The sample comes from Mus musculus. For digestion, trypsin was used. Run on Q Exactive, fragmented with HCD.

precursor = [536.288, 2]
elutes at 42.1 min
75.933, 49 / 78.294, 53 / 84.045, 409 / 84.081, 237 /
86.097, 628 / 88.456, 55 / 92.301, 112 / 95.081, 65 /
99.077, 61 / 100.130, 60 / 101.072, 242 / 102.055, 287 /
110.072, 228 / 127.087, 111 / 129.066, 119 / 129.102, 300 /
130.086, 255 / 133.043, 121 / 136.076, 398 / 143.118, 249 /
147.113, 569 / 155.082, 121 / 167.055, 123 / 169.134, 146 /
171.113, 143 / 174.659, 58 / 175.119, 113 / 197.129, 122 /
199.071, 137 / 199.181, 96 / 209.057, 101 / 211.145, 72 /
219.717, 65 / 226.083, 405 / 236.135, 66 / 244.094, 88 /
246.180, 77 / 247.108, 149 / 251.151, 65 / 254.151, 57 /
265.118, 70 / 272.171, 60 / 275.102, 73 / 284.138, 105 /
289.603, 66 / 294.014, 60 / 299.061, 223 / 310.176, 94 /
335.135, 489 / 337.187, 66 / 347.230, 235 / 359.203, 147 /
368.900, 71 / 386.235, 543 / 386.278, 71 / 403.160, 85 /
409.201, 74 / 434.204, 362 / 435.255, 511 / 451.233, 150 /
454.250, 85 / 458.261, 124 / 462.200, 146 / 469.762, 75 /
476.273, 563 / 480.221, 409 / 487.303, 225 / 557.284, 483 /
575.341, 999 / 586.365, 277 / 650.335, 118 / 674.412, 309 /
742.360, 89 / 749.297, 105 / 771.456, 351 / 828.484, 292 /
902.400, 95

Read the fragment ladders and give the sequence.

Precursor m/z 536.288, charge 2+, neutral mass 1070.561 Da.

y series, C-terminal residue first, counted from water plus a proton (19.018):
y1 147.113: +128.095 = K
y2 246.180: +99.067 = V
y3 347.230: +101.050 = T
y4 476.273: +129.043 = E
y5 575.341: +99.068 = V
y6 674.412: +99.071 = V
y7 771.456: +97.044 = P
y8 828.484: +57.028 = G
From the end of the y ladder to the whole peptide (MH+): 243.08 = a gap that fits D + Q, or E + N, or G + W (order open)

Combined: (243.08 Da)GPVVETVK. These steps give only the mass of each gap.

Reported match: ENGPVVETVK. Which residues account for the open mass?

EN accounts for the 243.08 gap (calc. 243.086).
Calculated mass 1070.561 Da; observed 1070.561 Da.

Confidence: very strong
Fragment assignments: 575.341 (y5) | 147.113 (y1) | 476.273 (y4) | 386.235 (y7^2+) | 84.045 (E-H2O immonium) | 226.083 (b2-H2O) | 771.456 (y7) | 674.412 (y6) | 129.102 (y1-H2O) | 828.484 (y8) | 102.055 (a1) | 130.086 (y1-NH3) | 84.081 (K-NH3 immonium) | 347.230 (y3) | 458.261 (y4-H2O) | 244.094 (b2) | 246.180 (y2) | 254.151 (int(GPV))